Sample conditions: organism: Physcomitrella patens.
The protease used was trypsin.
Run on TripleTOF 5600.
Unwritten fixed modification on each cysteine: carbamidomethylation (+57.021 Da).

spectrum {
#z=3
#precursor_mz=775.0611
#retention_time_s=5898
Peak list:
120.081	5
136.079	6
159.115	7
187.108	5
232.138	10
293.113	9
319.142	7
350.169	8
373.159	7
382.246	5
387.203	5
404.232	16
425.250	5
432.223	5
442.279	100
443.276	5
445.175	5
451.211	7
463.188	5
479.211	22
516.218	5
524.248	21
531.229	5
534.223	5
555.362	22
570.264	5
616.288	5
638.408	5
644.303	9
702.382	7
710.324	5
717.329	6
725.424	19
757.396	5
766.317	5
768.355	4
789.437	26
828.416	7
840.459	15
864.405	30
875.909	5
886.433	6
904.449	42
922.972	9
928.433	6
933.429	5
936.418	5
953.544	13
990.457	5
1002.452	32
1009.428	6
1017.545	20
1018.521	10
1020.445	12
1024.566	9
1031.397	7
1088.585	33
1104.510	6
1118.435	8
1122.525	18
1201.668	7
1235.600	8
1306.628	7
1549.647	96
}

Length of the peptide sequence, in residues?
The peptide is 21 residues long.

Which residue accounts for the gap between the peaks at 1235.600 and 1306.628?
The spacing of 71.028 matches alanine (A), whose residue mass is 71.037.

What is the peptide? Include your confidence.
SVYEPM(+15.99)QTGLIAIDSM(+15.99)IPIGR (0.99)

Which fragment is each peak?
y(2): 232.138
y(4): 442.279
y(5): 555.362
y(7): 789.437
y(8): 904.449
y(9): 1017.545
y(10): 1088.585
y(11): 1201.668
y(17)^2: 922.972
b(2): 187.108
b(3): 350.169
b(4): 479.211
b(9): 1009.428
b(10): 1122.525
b(11): 1235.600
b(12): 1306.628
y(4)-NH3: 425.250
y(8)-CH4SO: 840.459
y(8)-H2O: 886.433
y(9)-CH4SO: 953.544
b(10)-H2O: 1104.510
a(2): 159.115
internal YE: 293.113
internal IDSM(+15.99): 463.188

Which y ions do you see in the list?
y2, y4, y5, y7, y8, y9, y10, y11 and y17.

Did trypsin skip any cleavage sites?
Zero missed sites.